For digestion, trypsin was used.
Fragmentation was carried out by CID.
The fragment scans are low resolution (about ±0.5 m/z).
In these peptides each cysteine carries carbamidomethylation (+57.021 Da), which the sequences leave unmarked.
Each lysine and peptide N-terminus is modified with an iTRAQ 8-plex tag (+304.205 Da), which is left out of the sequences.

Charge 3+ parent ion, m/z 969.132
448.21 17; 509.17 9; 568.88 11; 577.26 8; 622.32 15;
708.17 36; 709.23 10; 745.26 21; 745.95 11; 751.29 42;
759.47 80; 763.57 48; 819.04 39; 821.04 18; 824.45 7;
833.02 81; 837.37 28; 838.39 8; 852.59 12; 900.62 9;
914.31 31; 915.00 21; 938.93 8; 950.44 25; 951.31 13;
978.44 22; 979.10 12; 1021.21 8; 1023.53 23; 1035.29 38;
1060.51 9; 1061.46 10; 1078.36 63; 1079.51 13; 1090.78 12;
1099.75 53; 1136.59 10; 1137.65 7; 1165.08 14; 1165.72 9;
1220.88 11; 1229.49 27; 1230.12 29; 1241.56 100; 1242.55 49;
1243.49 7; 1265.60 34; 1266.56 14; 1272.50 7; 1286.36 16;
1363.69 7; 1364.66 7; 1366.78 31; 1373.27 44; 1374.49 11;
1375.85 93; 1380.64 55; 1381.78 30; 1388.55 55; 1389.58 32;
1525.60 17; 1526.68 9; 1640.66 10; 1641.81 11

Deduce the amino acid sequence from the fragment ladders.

The precursor appears at m/z 969.132 with charge 3+; its neutral mass is 2904.374 Da.

Reading from the C-terminal end, the y series starts at water plus a proton (19.018):
y ion 448.21: +429.19 = a gap, left open
y ion 577.26: +129.05 = E
y ion 708.17: +130.91 = M
y ion 837.37: +129.20 = E
y ion 950.44: +113.07 = L/I
y ion 1078.36: +127.92 = Q
y ion 1241.56: +163.20 = Y
y ion 1388.55: +146.99 = F
y ion 1525.60: +137.05 = H
y ion 1640.66: +115.06 = D
Remaining mass between the last y ion and MH+: 1264.72 = a gap, left open

Reading the b ions from the N-terminus, with a proton (1.007) as the start:
b2 509.17: +508.16 = a gap that may be F + G, or G + M(+15.99), after taking off the terminal +304.21 (this step gives no order)
b3 622.32: +113.15 = L/I
b4 751.29: +128.97 = E
b5 852.59: +101.30 = T
b7 1023.53: +170.94 = a gap that may be G + N (this step gives no order)
b8 1136.59: +113.06 = L/I
b9 1265.60: +129.01 = E
b10 1380.64: +115.04 = D

Result: <gap 508.16>LET<gap 170.94>LEDHFYQLEME<gap 429.19>, incomplete where a mass is shown. Leu and Ile weigh the same, so both are written L.

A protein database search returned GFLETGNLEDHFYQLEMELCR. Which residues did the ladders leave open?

508.16: (+304.21)-GF, 508.295 by calculation
170.94: GN, 171.064 by calculation
429.19: LC(+57.02)R, 429.216 by calculation
Total: 2904.373 Da calculated, 2904.374 Da from the precursor.

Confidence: firm, 99%
Peak identities: y3+ 448.21, y4+ 577.26, y5+ 708.17, y6+ 837.37, y7+ 950.44, y8+ 1078.36, y9+ 1241.56, y10+ 1388.55, y11+ 1525.60, y11++ 763.57, y12+ 1640.66, y12++ 821.04, y20++ 1272.50, b2+ 509.17, b3+ 622.32, b4+ 751.29, b5+ 852.59, b7+ 1023.53, b8+ 1136.59, b8++ 568.88, b9+ 1265.60, b10+ 1380.64, b11++ 759.47, b12++ 833.02, b13++ 914.31, b14++ 978.44, b15++ 1035.29, b16++ 1099.75, b17++ 1165.08, b18++ 1229.49, b19++ 1286.36, y8-H2O+ 1060.51, y8-NH3+ 1061.46, b10-NH3+ 1363.69, y5+ isotope 709.23, y6+ isotope 838.39, y7+ isotope 951.31, y8+ isotope 1079.51, b8+ isotope 1137.65, y9+ isotope 1242.55, b9+ isotope 1266.56, b10-NH3+ isotope 1364.66, b10+ isotope 1381.78, y10+ isotope 1389.58, y11+ isotope 1526.68, y12+ isotope 1641.81